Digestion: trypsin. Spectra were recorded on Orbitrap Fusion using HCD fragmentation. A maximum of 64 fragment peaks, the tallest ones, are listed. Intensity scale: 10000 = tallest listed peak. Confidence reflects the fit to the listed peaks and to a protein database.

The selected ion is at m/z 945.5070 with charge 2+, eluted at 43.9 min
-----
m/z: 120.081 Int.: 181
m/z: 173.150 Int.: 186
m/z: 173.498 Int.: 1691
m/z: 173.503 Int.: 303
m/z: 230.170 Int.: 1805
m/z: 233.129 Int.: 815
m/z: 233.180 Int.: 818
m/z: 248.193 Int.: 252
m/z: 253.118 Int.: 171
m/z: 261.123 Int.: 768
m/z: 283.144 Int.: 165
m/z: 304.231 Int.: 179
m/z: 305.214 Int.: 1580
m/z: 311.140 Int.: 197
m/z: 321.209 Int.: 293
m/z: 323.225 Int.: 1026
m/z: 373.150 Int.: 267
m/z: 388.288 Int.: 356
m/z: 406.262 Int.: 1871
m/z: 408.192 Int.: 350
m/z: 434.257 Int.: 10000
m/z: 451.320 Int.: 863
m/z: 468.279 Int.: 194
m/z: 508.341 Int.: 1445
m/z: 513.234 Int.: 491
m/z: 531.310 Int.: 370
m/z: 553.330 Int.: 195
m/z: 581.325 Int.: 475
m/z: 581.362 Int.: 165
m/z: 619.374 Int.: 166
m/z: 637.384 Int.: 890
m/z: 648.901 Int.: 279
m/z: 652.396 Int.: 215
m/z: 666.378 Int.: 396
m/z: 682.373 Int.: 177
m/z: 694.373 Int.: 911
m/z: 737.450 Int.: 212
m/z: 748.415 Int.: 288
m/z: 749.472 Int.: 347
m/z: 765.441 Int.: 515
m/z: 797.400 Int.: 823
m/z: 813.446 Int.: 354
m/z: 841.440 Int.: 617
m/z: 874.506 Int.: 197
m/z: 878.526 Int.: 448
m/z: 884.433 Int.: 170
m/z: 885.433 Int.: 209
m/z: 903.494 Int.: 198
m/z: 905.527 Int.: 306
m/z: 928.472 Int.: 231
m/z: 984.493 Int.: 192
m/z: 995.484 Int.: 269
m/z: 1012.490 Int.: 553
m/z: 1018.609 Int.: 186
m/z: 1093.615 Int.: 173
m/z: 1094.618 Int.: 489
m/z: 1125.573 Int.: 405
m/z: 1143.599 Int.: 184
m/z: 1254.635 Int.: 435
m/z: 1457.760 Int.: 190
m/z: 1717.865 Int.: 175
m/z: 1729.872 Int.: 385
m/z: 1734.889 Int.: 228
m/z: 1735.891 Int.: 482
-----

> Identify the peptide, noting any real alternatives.
(tmtpro)-EFTDSQLQEGK(tmtpro) [99%]

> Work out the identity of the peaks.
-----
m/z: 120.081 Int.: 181 [immonium F]
m/z: 173.150 Int.: 186 [?]
m/z: 173.498 Int.: 1691 [?]
m/z: 173.503 Int.: 303 [?]
m/z: 230.170 Int.: 1805 [?]
m/z: 233.129 Int.: 815 [?]
m/z: 233.180 Int.: 818 [?]
m/z: 248.193 Int.: 252 [?]
m/z: 253.118 Int.: 171 [?]
m/z: 261.123 Int.: 768 [?]
m/z: 283.144 Int.: 165 [?]
m/z: 304.231 Int.: 179 [?]
m/z: 305.214 Int.: 1580 [intact tag]
m/z: 311.140 Int.: 197 [?]
m/z: 321.209 Int.: 293 [?]
m/z: 323.225 Int.: 1026 [?]
m/z: 373.150 Int.: 267 [?]
m/z: 388.288 Int.: 356 [?]
m/z: 406.262 Int.: 1871 [a1]
m/z: 408.192 Int.: 350 [?]
m/z: 434.257 Int.: 10000 [b1]
m/z: 451.320 Int.: 863 [y1]
m/z: 468.279 Int.: 194 [?]
m/z: 508.341 Int.: 1445 [y2]
m/z: 513.234 Int.: 491 [?]
m/z: 531.310 Int.: 370 [?]
m/z: 553.330 Int.: 195 [a2]
m/z: 581.325 Int.: 475 [b2]
m/z: 581.362 Int.: 165 [?]
m/z: 619.374 Int.: 166 [y3-H2O]
m/z: 637.384 Int.: 890 [y3]
m/z: 648.901 Int.: 279 [?]
m/z: 652.396 Int.: 215 [?]
m/z: 666.378 Int.: 396 [?]
m/z: 682.373 Int.: 177 [b3]
m/z: 694.373 Int.: 911 [?]
m/z: 737.450 Int.: 212 [?]
m/z: 748.415 Int.: 288 [y4-NH3]
m/z: 749.472 Int.: 347 [?]
m/z: 765.441 Int.: 515 [y4]
m/z: 797.400 Int.: 823 [b4]
m/z: 813.446 Int.: 354 [?]
m/z: 841.440 Int.: 617 [?]
m/z: 874.506 Int.: 197 [?]
m/z: 878.526 Int.: 448 [y5]
m/z: 884.433 Int.: 170 [b5]
m/z: 885.433 Int.: 209 [?]
m/z: 903.494 Int.: 198 [?]
m/z: 905.527 Int.: 306 [?]
m/z: 928.472 Int.: 231 [?]
m/z: 984.493 Int.: 192 [a6]
m/z: 995.484 Int.: 269 [?]
m/z: 1012.490 Int.: 553 [b6]
m/z: 1018.609 Int.: 186 [?]
m/z: 1093.615 Int.: 173 [y7]
m/z: 1094.618 Int.: 489 [?]
m/z: 1125.573 Int.: 405 [b7]
m/z: 1143.599 Int.: 184 [?]
m/z: 1254.635 Int.: 435 [?]
m/z: 1457.760 Int.: 190 [?]
m/z: 1717.865 Int.: 175 [?]
m/z: 1729.872 Int.: 385 [?]
m/z: 1734.889 Int.: 228 [?]
m/z: 1735.891 Int.: 482 [?]
-----

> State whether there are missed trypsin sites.
There are none.

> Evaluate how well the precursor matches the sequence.
The calculated m/z comes out at 945.5087, for an error of -1.7 ppm.

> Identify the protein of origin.
Transgelin (Tagln, P31232), residues 162 to 172.

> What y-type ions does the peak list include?
y1, y2, y3, y4, y5 and y7.